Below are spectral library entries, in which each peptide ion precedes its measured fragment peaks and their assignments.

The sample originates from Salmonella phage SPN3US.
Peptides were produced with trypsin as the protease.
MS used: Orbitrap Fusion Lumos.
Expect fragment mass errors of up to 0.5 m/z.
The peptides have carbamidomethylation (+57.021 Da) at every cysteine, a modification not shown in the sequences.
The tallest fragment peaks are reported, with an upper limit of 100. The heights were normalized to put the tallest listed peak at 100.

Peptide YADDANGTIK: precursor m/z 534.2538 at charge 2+
129.11;8 <y1-H2O>
130.21;4
136.06;100
147.18;9 <y1>
157.15;4
159.16;3
162.08;3
175.16;5
185.12;3
187.12;4
198.18;3
207.15;74 <a2>
208.15;3
211.24;7
215.16;4
221.11;4
226.12;3
228.32;3
231.11;4
235.16;28 <b2>
239.20;4
243.09;3
244.21;3
246.14;3
247.21;11
249.11;5
255.19;3
256.25;5
260.24;12 <y2>
263.24;3
272.31;6
275.15;18
276.19;3
279.23;3
288.15;5
289.33;5
298.27;3
302.17;3
324.30;6
330.21;4
339.94;3
345.23;3
350.15;6 <b3>
359.31;3
360.33;10
361.27;4 <y3>
371.21;5
373.23;5
375.24;3
387.17;3
388.27;17
393.26;4
406.27;3
411.25;3
417.26;5
418.28;8 <y4>
419.12;3
421.23;4
435.31;4
441.27;3
442.32;6
443.37;3
452.48;4
456.16;3
459.28;4
468.37;3
470.33;67
471.30;3
472.31;3
473.22;3
474.19;3
476.29;3
489.17;3
490.27;4
492.14;3
494.50;3
498.30;8
499.30;3
502.34;5
504.18;3
506.28;4
513.38;5
516.31;27
517.21;11
520.30;6
525.46;12 <p-H2O 2+>
577.30;7
603.32;17 <y6>
614.28;4
669.24;3
678.35;5
688.33;3
718.38;16 <y7>
815.33;6
816.42;3
833.36;61 <y8>
834.34;8 <y8 M+1>
886.42;3 <y9-H2O>
904.43;42 <y9>
905.50;4 <y9 M+1>
Certainty: 98%

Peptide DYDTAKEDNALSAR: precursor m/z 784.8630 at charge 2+
110.20;52
129.03;59
130.16;11
136.13;20 <immonium Y>
147.19;17
171.11;10
175.08;49 <y1>
185.21;64
186.13;10
200.12;17
209.15;17
212.15;18
213.17;44
217.08;24
228.11;10 <y2-H2O>
229.25;16
230.12;11
233.07;13
234.11;32
235.16;34
236.10;12
244.18;13
246.21;11 <y2>
251.06;86 <a2>
252.12;11
258.18;16
276.15;100
277.25;10
279.06;39 <b2>
283.11;29
288.19;32
299.18;12
312.16;15
322.21;10
324.10;13
327.26;11
333.24;16 <y3>
380.20;12
394.06;36 <b3>
396.20;12
397.20;10
398.34;12
425.12;16
438.23;11 <y8 2+>
446.29;15 <y4>
448.21;12
456.15;12
461.16;12
477.10;22 <b4-H2O>
492.68;22
495.17;26 <b4>
502.25;29 <y9 2+>
507.35;15
509.34;12
517.28;15 <y5>
520.40;14
528.24;13
537.85;18 <y10 2+>
541.13;12
547.23;13
548.18;13
556.21;19
566.23;13 <b5>
575.26;14
579.69;10
585.27;18
588.24;24 <y11 2+>
611.28;11
612.51;15
621.32;10
630.26;16
631.30;37 <y6>
636.93;16
645.88;25 <y12 2+>
652.27;11
670.29;13
674.34;19
678.81;14
679.94;11
687.21;12
696.28;14
714.44;11
718.24;13
727.35;96 <y13 2+>
740.22;20
741.37;14
746.39;54 <y7>
750.38;15
755.31;12
766.47;10
767.35;51
768.35;29
775.83;45 <p-H2O 2+>
866.37;12
875.35;84 <y8>
876.39;13 <y8 M+1>
994.26;14
1003.38;68 <y9>
1074.46;40 <y10>
1175.55;16 <y11>
Certainty: 99%